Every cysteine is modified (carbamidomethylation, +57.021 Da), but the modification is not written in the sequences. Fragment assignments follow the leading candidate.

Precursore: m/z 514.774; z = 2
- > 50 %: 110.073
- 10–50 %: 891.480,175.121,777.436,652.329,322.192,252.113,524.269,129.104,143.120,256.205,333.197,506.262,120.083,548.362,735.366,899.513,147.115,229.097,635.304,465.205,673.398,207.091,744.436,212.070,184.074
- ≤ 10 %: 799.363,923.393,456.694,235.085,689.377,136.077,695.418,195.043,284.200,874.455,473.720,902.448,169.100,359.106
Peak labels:
110.073	imm H
120.083	imm F
175.121	y1
229.097	int(NGG)
235.085	b2-NH3
252.113	b2
506.262	precursor-NH3(2+)
548.362	y4
777.436	y7
874.455	y8-NH3
891.480	y8
Shortlist:
#1 HNGGDFILR: confident, 99%
Mods: none | Chemical formula: C45H69N15O13 | Calculated mass: 1027.5199 Da | Matched intensity: 46% | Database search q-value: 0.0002 | Order not fixed by the main ion series: G3-D5, F6-L8

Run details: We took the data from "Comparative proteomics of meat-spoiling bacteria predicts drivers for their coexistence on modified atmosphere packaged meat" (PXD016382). Recorded for this sample: material: bacterial cells; medium: meat simulation medium; time: exponential growth phase. Digestion enzyme: trypsin. Fragmentation by HCD; spectra measured on Q Exactive HF-X.